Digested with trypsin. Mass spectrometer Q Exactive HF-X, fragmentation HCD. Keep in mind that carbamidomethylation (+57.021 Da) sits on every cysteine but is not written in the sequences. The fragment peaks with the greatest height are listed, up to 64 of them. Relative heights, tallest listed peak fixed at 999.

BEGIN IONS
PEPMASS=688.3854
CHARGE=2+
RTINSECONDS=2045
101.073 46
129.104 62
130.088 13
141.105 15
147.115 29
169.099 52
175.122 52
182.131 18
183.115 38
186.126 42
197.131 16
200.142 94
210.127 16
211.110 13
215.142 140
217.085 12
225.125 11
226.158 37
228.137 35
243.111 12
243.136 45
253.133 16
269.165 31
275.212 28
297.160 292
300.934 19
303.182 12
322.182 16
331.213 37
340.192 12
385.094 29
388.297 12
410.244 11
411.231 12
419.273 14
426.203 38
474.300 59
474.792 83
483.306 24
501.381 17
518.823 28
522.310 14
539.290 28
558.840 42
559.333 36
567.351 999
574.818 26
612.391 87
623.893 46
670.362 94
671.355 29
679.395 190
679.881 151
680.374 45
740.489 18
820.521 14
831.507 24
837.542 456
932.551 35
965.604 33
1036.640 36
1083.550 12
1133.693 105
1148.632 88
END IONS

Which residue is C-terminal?
Lysine [K].

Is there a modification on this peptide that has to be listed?
Nope.

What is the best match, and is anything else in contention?
QVSETTNDLLKK
Chance of being right: 99%
Not ruled out: none in contention

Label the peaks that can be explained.
ion	m/z
a1	101.073
y1-18	129.104
y1-17	130.088
y1	147.115
a2	200.142
b2-18	210.127
b2-17	211.110
b2	228.137
y2	275.212
b3-18	297.160
y3	388.297
b4-18	426.203
y4	501.381
y10^2	574.818
y7	831.507
y8	932.551
b10-18	1083.550
y10	1148.632
Apparently also in the isolation window: EIPAQPKPVIQR, charge 2, m/z 688.42; its peaks: y1 175.122, b2 243.136, y2 303.182, b3 340.192, b4 411.231, b5 539.290, y5 612.391, y6 740.489, y7 837.542, y8 965.604, y9 1036.640, y10 1133.693